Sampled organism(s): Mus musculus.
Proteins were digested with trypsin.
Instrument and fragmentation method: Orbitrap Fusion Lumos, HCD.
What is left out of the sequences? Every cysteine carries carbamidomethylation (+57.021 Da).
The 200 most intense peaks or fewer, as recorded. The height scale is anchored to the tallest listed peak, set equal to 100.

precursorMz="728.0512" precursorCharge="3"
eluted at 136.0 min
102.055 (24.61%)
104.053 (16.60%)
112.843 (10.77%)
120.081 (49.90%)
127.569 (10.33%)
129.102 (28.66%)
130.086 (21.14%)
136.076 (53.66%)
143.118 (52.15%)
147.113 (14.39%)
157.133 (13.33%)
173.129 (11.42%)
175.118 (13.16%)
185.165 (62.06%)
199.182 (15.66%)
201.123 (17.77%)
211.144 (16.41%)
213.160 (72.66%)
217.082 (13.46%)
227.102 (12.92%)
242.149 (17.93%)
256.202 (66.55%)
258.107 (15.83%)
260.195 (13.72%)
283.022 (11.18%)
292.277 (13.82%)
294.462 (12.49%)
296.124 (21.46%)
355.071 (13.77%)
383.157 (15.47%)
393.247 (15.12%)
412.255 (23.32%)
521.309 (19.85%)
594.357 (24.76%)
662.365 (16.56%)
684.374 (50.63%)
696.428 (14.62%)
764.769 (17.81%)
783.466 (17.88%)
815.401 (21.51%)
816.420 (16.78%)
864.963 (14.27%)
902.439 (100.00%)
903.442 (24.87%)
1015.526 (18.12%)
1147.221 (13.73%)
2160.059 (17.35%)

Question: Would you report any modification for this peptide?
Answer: No, there is none to report.

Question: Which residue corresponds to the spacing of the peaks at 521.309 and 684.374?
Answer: Difference 163.065, in line with tyrosine (Y) (residue mass 163.063).

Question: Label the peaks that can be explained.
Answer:
102.055: imm(E)
104.053: imm(M)
120.081: imm(F)
129.102: y1-H2O
130.086: y1-NH3
136.076: imm(Y)
147.113: y1
173.129: internal LS-CO
185.165: a2
201.123: internal LS
213.160: b2
217.082: internal ES
227.102: internal PE
242.149: internal LQ
260.195: y2
521.309: y4
684.374: y5
696.428: b6
783.466: b7
815.401: y6
902.439: y7
903.442: y7 13C
1015.526: y8

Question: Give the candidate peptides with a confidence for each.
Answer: VILQLESPESALSMYNFLK 0.99